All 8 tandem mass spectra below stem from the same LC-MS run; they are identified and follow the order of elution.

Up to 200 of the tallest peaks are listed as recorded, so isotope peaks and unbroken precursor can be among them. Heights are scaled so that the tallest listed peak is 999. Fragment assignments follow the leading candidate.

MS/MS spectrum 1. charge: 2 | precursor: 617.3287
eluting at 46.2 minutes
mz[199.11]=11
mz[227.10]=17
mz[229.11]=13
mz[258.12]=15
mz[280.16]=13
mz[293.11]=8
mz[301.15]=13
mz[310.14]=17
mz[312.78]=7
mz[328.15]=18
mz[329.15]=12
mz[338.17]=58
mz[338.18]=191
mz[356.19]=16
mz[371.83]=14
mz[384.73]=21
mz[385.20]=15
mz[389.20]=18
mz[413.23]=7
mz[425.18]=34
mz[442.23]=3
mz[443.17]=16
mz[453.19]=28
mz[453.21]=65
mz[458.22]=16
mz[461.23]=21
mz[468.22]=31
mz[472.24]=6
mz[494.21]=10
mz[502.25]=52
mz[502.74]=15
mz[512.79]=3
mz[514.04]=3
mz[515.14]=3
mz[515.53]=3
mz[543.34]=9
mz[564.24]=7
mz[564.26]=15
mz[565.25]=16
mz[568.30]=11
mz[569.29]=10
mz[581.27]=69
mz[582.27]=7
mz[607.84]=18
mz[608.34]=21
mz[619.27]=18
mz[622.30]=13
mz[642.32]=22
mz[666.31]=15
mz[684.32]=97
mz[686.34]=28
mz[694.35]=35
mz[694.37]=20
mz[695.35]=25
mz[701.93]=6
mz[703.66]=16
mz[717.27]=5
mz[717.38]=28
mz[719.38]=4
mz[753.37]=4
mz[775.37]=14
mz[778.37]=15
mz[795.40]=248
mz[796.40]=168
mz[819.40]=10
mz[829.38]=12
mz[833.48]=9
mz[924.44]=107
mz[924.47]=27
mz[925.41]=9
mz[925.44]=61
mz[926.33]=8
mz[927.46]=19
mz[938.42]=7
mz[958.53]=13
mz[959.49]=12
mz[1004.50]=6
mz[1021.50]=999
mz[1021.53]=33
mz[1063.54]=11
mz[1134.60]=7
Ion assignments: 338.18 -> y2 | 453.21 -> y3 | 581.27 -> y4 | 694.35 -> y5 | 795.40 -> y6 | 924.44 -> y7 | 1021.50 -> y8 | 564.24 -> y4-NH3 | 778.37 -> y6-NH3 | 389.20 -> y6-H2O++ | 502.25 -> y8-H2O++ | 502.74 -> y8-NH3++ | 199.11 -> int PE-CO | 227.10 -> int PE | 310.14 -> int PET-H2O | 328.15 -> int PET | 458.22 -> int TLQD | 472.24 -> int ETLQ | 684.32 -> int PETLQD | 695.35 -> y5 iso1 | 796.40 -> y6 iso1 | 925.44 -> y7 iso1
Best hit: VIPETLQDYR
How sure: 0.99
Close rivals: none found

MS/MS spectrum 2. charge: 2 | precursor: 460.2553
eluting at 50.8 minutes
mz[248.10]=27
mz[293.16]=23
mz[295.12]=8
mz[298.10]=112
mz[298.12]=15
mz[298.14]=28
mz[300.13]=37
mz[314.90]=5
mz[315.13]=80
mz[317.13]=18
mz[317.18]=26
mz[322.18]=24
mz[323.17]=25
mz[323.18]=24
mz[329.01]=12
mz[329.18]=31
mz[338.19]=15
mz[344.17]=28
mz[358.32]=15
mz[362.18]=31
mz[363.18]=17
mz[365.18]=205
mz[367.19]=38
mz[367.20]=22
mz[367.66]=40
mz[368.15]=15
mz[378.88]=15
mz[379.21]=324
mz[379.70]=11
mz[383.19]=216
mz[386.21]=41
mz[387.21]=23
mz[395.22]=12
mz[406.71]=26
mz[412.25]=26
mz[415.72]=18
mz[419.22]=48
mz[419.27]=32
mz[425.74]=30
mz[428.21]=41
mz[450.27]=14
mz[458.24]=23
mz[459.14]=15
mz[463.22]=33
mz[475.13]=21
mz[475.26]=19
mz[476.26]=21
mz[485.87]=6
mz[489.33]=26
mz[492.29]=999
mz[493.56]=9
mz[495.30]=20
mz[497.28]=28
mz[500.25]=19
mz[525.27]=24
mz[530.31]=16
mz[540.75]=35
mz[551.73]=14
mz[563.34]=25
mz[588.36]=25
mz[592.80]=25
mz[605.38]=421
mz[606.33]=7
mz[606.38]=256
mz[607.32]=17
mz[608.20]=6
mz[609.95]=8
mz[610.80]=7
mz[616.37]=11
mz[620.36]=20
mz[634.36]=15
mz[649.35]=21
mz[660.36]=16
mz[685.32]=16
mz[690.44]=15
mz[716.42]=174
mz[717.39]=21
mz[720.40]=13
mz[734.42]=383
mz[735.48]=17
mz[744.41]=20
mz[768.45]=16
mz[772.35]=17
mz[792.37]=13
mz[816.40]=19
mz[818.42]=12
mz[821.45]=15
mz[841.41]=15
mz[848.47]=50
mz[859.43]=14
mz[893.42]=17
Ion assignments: 322.18 -> y2 | 379.21 -> y3 | 492.29 -> y4 | 605.38 -> y5 | 734.42 -> y6 | 848.47 -> y7 | 315.13 -> b3 | 428.21 -> b4 | 362.18 -> y3-NH3 | 475.26 -> y4-NH3 | 588.36 -> y5-NH3 | 716.42 -> y6-H2O | 717.39 -> y6-NH3 | 415.72 -> y7-H2O++ | 298.10 -> b3-NH3 | 363.18 -> y3-NH3 iso1 | 606.38 -> y5 iso1
Best hit: ANEILGFR
How sure: 0.99
Close rivals: none found

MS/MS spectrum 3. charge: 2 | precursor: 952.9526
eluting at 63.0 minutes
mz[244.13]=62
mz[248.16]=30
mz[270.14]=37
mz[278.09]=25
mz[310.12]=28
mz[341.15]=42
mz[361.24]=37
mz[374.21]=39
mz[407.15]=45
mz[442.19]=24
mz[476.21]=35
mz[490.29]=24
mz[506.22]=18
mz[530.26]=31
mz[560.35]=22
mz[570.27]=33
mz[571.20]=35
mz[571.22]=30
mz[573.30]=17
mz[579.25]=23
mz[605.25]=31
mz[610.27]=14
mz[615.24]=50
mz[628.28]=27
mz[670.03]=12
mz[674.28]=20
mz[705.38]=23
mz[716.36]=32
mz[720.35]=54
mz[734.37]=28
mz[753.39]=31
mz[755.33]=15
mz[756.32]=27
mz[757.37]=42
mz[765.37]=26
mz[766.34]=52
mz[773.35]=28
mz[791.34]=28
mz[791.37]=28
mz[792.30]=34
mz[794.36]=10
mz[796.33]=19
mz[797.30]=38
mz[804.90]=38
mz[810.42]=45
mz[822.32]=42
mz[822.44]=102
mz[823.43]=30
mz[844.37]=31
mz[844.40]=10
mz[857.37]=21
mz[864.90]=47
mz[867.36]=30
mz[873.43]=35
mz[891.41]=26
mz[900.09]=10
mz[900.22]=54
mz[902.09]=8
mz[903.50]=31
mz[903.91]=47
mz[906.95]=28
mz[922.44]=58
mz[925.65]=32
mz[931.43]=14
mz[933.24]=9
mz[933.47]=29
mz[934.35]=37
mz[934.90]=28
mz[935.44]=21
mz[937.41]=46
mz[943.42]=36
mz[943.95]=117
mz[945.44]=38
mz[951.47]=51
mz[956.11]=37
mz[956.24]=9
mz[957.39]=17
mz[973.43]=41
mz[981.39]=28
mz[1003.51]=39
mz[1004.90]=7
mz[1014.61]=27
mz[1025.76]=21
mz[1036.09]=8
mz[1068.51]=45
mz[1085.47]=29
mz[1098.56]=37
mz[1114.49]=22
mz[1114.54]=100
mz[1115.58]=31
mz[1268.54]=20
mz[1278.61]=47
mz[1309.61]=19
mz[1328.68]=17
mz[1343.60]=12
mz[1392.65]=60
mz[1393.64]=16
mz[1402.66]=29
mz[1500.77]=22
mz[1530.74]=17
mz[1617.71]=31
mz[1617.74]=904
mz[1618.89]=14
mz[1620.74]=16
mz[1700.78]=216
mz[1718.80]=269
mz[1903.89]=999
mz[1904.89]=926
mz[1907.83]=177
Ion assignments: 248.16 -> y2 | 361.24 -> y3 | 490.29 -> y4 | 822.44 -> y7 | 1114.54 -> y9 | 1392.65 -> y11 | 1617.74 -> y13 | 1718.80 -> y14 | 791.37 -> b7 | 1268.54 -> b11 | 734.37 -> y6-NH3 | 933.47 -> y8-H2O | 1700.78 -> y14-H2O | 270.14 -> b3-H2O | 610.27 -> b6-H2O | 773.35 -> b7-H2O | 937.41 -> b8-NH3 | 943.95 -> parent-H2O++ | 1904.89 -> parent | 341.15 -> int PQD | 442.19 -> int TPQD | 1393.64 -> y11 iso1
Best hit: VSTPQDYYEANFELTK
How sure: 0.99
Close rivals: none found

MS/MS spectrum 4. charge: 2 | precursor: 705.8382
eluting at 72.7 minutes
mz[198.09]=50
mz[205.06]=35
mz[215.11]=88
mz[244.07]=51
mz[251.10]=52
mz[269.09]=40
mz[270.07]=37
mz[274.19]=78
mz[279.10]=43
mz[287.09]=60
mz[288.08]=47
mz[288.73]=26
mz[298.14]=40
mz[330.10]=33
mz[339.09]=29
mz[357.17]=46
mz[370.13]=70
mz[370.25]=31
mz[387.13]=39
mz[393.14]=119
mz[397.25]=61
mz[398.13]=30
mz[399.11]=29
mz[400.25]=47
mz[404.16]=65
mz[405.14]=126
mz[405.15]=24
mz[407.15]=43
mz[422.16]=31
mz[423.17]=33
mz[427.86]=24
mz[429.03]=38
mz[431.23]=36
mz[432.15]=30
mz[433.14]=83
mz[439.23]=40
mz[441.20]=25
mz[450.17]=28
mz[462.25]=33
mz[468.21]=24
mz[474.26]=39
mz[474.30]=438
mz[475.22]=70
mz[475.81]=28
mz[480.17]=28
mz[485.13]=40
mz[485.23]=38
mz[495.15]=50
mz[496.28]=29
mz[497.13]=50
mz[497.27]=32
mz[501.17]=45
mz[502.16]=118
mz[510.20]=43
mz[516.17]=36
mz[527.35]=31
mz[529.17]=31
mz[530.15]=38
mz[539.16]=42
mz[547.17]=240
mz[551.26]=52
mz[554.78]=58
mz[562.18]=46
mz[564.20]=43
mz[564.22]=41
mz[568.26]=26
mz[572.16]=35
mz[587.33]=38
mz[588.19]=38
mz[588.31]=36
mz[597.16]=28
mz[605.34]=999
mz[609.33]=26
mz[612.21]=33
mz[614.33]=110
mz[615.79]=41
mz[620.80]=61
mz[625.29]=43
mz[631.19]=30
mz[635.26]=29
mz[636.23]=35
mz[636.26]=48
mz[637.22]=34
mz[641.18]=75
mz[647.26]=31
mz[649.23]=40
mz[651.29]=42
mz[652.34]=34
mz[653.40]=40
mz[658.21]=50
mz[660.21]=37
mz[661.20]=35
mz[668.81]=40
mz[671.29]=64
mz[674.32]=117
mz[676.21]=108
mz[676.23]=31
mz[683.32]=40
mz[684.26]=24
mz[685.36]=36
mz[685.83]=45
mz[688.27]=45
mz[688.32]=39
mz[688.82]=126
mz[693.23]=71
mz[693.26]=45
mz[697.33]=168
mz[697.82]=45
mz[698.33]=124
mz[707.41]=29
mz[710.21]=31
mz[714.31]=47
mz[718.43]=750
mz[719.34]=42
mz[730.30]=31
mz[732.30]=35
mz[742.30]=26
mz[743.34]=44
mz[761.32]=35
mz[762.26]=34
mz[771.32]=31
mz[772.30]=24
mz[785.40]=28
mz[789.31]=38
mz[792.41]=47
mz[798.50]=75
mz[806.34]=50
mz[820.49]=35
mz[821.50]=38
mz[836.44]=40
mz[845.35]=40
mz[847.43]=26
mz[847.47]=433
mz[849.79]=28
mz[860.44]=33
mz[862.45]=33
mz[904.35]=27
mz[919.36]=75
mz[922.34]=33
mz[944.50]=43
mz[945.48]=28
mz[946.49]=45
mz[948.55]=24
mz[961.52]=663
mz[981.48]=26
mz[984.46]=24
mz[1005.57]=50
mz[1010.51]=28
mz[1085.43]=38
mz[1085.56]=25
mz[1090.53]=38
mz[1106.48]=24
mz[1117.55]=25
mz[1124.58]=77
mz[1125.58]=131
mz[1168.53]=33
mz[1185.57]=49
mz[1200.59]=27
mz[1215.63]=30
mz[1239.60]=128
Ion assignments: 274.19 -> y2 | 474.30 -> y4 | 605.34 -> y5 | 718.43 -> y6 | 847.47 -> y7 | 961.52 -> y8 | 1124.58 -> y9 | 1239.60 -> y10 | 287.09 -> b3 | 450.17 -> b4 | 564.20 -> b5 | 693.26 -> b6 | 806.34 -> b7 | 370.25 -> y3-NH3 | 587.33 -> y5-H2O | 588.31 -> y5-NH3 | 944.50 -> y8-NH3 | 668.81 -> y11-NH3++ | 269.09 -> b3-H2O | 270.07 -> b3-NH3 | 432.15 -> b4-H2O | 433.14 -> b4-NH3 | 547.17 -> b5-NH3 | 676.21 -> b6-NH3 | 789.31 -> b7-NH3 | 919.36 -> b8-H2O | 422.16 -> a4 | 697.33 -> parent-NH3++ | 251.10 -> int DY-CO | 279.10 -> int DY | 393.14 -> int NDY | 407.15 -> int YNE | 431.23 -> int MSLV
Best hit: GNDYNELMSLVR
How sure: 0.99
Close rivals: none found

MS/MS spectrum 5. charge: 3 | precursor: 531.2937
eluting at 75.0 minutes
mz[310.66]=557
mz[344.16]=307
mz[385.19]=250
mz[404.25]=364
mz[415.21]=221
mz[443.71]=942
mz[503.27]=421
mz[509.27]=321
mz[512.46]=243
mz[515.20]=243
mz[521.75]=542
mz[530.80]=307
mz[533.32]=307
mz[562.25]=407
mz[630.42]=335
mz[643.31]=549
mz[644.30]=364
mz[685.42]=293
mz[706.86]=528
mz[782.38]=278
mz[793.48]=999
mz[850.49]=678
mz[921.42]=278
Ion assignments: 404.25 -> y4 | 630.42 -> y6 | 793.48 -> y7 | 850.49 -> y8 | 643.31 -> b7 | 782.38 -> b9-NH3
Best hit: NVVSAGDVGYLISGIK
How sure: 0.90
Close rivals: none found

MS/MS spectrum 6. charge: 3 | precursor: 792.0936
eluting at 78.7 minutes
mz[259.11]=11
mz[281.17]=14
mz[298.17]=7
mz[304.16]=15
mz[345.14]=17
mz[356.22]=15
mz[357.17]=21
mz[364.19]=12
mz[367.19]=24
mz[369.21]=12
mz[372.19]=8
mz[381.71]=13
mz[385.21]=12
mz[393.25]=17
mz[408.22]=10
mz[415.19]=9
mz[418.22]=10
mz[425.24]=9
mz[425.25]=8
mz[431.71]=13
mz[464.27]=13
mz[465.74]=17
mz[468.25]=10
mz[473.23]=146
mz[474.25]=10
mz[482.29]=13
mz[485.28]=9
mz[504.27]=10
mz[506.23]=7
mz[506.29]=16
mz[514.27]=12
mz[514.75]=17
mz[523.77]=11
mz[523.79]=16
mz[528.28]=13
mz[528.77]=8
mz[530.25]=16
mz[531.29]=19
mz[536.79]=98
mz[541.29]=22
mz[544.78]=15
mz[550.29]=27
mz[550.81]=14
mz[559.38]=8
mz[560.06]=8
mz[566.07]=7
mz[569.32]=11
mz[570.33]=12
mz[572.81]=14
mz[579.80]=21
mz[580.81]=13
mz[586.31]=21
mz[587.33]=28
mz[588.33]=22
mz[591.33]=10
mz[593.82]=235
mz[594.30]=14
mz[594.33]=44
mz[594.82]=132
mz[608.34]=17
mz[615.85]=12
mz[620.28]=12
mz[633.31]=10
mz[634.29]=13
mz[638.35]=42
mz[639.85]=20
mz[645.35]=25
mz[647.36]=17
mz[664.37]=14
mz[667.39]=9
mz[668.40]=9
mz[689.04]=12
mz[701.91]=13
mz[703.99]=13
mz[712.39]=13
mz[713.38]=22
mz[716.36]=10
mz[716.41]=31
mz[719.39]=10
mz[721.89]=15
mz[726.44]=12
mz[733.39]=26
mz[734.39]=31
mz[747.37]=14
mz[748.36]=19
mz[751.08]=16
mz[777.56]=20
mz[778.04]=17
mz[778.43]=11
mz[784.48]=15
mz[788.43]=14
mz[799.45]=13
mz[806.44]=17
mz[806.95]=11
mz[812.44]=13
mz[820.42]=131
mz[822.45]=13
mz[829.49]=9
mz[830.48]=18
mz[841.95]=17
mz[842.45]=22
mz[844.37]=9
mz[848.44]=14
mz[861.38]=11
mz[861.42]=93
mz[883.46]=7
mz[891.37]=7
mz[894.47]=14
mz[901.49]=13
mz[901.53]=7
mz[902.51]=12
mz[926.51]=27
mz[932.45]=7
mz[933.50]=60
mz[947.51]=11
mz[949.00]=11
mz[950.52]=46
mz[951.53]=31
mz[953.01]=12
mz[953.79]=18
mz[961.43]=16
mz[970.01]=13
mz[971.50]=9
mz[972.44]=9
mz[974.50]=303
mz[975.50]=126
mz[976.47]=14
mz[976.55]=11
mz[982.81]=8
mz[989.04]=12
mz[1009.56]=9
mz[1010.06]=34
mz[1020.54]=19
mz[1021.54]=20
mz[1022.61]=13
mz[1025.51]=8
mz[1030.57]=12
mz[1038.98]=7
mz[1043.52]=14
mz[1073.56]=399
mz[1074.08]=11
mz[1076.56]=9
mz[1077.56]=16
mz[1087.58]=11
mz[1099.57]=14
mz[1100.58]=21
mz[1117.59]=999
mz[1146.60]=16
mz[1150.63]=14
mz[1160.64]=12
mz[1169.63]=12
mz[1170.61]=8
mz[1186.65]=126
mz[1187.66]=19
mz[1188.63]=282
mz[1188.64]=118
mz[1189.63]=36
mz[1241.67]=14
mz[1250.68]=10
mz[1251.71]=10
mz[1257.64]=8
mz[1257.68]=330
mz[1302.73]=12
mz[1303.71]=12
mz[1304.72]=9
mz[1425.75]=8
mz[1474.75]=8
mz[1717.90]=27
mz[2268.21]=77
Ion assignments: 473.23 -> y4 | 586.31 -> y5 | 733.39 -> y6 | 367.19 -> y6++ | 820.42 -> y7 | 933.50 -> y8 | 1020.54 -> y9 | 1117.59 -> y10 | 1188.63 -> y11 | 1009.56 -> y18++ | 357.17 -> b3 | 747.37 -> b6 | 861.42 -> b7 | 974.50 -> b8 | 1073.56 -> b9 | 1186.65 -> b10 | 593.82 -> b10++ | 1257.68 -> b11 | 716.36 -> y6-NH3 | 1099.57 -> y10-H2O | 1100.58 -> y10-NH3 | 550.29 -> y10-H2O++ | 1170.61 -> y11-H2O | 844.37 -> b7-NH3 | 528.28 -> b9-H2O++ | 528.77 -> b9-NH3++ | 1169.63 -> b10-NH3 | 712.39 -> b13-H2O++ | 812.44 -> b15-H2O++ | 298.17 -> int PSL | 369.21 -> int IAPS | 975.50 -> b8 iso1 | 1021.54 -> y9 iso1 | 1187.66 -> b10 iso1 | 1189.63 -> y11 iso1
Best hit: DLQFDKNIVIAPSLSFLPNDK
How sure: 0.99
Close rivals: none found

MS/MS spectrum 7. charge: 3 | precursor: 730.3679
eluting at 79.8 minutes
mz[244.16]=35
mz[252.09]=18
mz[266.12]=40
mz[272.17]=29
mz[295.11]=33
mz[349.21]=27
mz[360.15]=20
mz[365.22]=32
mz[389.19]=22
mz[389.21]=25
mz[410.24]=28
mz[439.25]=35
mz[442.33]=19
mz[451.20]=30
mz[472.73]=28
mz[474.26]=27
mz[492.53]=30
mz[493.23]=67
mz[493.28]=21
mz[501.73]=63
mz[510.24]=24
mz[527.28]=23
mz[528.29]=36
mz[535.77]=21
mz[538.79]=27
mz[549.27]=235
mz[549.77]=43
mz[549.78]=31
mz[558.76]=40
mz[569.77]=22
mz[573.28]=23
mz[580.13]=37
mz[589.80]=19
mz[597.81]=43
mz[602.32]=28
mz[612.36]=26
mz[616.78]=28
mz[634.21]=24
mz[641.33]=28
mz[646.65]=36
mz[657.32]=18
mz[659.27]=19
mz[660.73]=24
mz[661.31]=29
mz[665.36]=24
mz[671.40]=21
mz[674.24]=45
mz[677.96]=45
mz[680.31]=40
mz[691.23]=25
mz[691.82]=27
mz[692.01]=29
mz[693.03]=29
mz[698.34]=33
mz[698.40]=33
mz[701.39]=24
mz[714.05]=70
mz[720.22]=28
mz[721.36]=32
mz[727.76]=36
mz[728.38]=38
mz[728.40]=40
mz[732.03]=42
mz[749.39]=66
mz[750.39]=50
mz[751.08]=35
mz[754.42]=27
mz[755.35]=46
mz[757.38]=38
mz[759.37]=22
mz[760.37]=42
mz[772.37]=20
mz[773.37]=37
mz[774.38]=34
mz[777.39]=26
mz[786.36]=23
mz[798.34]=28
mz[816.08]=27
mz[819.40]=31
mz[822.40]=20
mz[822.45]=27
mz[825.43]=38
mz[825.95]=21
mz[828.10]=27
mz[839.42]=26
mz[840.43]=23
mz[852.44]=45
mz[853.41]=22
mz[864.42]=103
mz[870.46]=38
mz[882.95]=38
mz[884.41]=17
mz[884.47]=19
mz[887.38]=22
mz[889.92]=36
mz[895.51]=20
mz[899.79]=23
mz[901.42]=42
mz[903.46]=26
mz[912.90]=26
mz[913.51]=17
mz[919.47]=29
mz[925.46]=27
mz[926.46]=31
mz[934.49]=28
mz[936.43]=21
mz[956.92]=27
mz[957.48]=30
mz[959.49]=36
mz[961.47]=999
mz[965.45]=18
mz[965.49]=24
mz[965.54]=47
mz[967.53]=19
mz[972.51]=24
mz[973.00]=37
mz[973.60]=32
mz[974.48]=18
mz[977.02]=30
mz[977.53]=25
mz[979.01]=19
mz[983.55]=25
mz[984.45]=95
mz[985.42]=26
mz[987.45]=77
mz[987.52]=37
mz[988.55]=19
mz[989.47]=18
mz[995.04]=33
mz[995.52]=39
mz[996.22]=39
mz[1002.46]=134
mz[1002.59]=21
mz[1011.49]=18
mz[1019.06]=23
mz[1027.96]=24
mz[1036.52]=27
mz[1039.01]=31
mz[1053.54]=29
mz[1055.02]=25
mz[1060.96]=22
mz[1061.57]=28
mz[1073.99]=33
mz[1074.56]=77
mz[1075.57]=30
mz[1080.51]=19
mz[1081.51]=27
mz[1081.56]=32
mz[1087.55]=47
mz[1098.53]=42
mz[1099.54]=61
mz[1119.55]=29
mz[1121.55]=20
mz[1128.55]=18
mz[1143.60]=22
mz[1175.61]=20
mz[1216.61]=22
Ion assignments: 474.26 -> y4 | 602.32 -> y5 | 749.39 -> y6 | 864.42 -> y7 | 961.47 -> y8 | 1074.56 -> y9 | 972.51 -> y17++ | 772.37 -> b7 | 901.42 -> b8 | 1002.46 -> b9 | 472.73 -> y8-NH3++ | 755.35 -> b7-NH3 | 984.45 -> b9-H2O | 985.42 -> b9-NH3 | 1098.53 -> b10-NH3 | 360.15 -> int PDF | 439.25 -> int LIPD | 750.39 -> y6 iso1 | 973.00 -> y17++ iso1 | 1075.57 -> y9 iso1
Best hit: MNPNTTLETLIPDFQGIER
How sure: 0.90
Close rivals: none found

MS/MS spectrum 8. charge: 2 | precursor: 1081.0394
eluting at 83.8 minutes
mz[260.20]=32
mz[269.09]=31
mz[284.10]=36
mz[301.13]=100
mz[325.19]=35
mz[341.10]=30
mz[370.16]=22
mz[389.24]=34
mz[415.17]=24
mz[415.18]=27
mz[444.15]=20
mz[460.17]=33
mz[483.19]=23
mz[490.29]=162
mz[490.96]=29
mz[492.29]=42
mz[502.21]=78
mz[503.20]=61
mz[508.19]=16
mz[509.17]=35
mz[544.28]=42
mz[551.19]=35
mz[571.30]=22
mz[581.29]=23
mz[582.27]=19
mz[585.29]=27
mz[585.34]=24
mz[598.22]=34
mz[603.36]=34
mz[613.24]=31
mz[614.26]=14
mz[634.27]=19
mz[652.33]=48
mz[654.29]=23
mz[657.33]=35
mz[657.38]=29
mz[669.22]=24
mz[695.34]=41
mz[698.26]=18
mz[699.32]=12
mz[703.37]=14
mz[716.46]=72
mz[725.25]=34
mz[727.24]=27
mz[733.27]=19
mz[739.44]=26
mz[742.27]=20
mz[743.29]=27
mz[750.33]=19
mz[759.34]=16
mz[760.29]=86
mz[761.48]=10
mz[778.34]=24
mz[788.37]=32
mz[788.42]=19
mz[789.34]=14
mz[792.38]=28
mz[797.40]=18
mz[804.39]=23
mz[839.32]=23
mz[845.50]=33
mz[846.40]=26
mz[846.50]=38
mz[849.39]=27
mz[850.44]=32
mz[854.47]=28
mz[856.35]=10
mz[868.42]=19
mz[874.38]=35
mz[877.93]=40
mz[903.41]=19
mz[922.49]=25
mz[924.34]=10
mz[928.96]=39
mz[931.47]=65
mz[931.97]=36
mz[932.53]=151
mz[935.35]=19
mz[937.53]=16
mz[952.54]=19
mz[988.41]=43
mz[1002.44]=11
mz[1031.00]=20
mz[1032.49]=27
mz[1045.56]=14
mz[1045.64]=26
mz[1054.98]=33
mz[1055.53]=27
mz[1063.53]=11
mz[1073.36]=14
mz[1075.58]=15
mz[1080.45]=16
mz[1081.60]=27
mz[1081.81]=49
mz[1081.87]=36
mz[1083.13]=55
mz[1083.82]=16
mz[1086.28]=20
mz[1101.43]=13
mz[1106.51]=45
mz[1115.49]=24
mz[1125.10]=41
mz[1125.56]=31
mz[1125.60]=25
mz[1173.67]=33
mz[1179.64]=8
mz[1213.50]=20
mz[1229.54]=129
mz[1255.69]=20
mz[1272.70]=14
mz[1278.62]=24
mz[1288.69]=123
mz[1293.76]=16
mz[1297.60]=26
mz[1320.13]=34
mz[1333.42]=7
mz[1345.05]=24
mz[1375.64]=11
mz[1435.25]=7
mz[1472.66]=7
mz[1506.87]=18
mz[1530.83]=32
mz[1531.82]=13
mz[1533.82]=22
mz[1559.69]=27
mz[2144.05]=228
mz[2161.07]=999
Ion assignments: 389.24 -> y3 | 490.29 -> y4 | 603.36 -> y5 | 716.46 -> y6 | 845.50 -> y7 | 932.53 -> y8 | 1173.67 -> y10 | 1288.69 -> y11 | 1530.83 -> y13 | 301.13 -> b2 | 415.17 -> b3 | 502.21 -> b4 | 760.29 -> b6 | 988.41 -> b8 | 1229.54 -> b10 | 284.10 -> b2-NH3 | 613.24 -> b5-H2O | 742.27 -> b6-H2O | 856.35 -> b7-NH3 | 2161.07 -> parent | 460.17 -> int NSEE | 1531.82 -> y13 iso1
Best hit: NWNSEEIDQISELITELK
How sure: 0.99
Close rivals: none found

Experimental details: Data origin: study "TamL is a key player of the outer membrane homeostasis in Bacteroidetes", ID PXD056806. Biological source: Flavobacterium johnsoniae. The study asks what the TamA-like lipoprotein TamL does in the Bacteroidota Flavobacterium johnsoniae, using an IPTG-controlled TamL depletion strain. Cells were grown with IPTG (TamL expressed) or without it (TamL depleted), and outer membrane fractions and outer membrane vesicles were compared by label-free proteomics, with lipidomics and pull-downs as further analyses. The sample: medium: CYE medium. Proteins were digested with trypsin. MS instrument: timsTOF Pro.